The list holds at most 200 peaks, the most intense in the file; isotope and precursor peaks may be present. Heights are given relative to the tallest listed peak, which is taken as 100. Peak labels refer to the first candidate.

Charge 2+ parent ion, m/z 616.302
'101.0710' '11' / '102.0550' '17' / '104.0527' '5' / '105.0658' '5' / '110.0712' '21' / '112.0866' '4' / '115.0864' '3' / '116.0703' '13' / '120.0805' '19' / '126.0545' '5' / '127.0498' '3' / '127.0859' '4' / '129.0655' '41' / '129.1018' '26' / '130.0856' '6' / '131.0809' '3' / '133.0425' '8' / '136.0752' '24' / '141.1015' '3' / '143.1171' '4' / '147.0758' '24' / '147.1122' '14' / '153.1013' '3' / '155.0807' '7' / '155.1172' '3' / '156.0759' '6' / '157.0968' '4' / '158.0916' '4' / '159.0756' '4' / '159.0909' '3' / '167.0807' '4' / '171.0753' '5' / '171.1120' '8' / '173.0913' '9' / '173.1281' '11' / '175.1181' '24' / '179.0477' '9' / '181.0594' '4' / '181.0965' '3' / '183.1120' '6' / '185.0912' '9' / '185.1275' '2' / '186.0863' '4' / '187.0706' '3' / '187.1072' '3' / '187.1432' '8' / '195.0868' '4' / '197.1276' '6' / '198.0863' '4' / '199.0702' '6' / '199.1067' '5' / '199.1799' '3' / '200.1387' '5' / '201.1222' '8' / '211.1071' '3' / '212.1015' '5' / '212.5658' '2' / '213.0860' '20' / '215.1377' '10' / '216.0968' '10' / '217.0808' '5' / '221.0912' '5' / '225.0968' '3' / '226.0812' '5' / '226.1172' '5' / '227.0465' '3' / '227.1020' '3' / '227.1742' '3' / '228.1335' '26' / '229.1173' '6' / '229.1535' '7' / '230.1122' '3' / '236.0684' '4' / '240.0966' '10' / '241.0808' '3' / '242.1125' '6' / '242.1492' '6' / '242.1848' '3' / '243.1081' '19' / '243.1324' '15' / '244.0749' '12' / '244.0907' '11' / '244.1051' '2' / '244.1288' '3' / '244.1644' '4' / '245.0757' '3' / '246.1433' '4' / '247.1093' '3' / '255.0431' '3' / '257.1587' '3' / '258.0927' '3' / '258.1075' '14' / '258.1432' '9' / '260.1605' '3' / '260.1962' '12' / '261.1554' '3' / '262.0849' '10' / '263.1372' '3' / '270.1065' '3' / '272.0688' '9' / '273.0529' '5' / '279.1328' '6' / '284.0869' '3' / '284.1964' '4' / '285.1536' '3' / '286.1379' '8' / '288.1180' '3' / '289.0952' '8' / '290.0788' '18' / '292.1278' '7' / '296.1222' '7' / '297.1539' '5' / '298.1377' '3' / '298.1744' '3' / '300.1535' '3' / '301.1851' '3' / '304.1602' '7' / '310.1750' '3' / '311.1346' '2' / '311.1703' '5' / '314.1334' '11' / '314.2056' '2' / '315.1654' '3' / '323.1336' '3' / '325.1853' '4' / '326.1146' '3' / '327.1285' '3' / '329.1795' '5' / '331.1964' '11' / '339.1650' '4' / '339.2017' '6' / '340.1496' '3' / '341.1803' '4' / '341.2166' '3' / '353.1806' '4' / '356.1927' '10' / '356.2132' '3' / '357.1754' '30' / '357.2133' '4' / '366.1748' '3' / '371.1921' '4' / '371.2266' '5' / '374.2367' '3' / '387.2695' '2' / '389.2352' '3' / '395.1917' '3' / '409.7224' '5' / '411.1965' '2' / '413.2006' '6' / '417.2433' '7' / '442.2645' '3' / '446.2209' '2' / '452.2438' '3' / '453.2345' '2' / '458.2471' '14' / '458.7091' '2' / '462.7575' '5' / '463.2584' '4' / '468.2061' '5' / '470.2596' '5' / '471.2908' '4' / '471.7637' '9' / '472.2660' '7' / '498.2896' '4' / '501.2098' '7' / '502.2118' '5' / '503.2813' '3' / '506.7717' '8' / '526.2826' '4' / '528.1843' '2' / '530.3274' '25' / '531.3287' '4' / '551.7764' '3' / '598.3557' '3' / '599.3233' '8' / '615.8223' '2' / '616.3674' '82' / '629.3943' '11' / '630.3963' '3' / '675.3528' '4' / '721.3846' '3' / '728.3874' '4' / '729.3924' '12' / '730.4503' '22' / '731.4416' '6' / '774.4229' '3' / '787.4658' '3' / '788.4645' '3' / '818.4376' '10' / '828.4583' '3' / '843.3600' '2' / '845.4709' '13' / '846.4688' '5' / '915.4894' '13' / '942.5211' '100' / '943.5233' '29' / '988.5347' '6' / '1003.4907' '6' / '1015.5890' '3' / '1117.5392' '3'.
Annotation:
175.1181 → y1
304.1602 → y2
417.2433 → y3
530.3274 → y4
629.3943 → y5
845.4709 → y7
942.5211 → y8
471.7637 → y8^2
551.7764 → y9^2
290.0788 → b2
158.0916 → y1-NH3
357.2133 → y6-NH3^2
462.7575 → y8-H2O^2
272.0688 → b2-H2O
102.0550 → a1
262.0849 → a2
296.1222 → PDT-H2O internal
314.1334 → PDT internal
314.2056 → TVL internal
356.2132 → LIE internal
413.2006 → PDTV internal
526.2826 → PDTVL internal
112.0866 → imm R-NH3
133.0425 → imm C(cam)
463.2584 → y8-H2O^2 isotope
472.2660 → y8^2 isotope
531.3287 → y4 isotope
630.3963 → y5 isotope
846.4688 → y7 isotope
943.5233 → y8 isotope
Suggested sequence: EC[+57.0215]PDTVLIER
Posterior probability: 99%
Intensity explained: 24%; Backbone bonds with an ion: 8 of 9; Protein match: Adenylate kinase 8-like (LOC116297731, A0A6P8I9Q3); Position in protein: 164-173; Neutral mass: 1230.589 Da; Order not fixed by the main ion series: D4-T5

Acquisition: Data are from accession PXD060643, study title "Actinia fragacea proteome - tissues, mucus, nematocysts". The sample was obtained from Actinia fragacea. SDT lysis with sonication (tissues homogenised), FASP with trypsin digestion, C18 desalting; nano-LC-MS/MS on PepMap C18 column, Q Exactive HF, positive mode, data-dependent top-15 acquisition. Sample details: extract: SDT buffer protein extract, trypsin digest. Digestion enzyme: trypsin. Instrument = Q Exactive HF.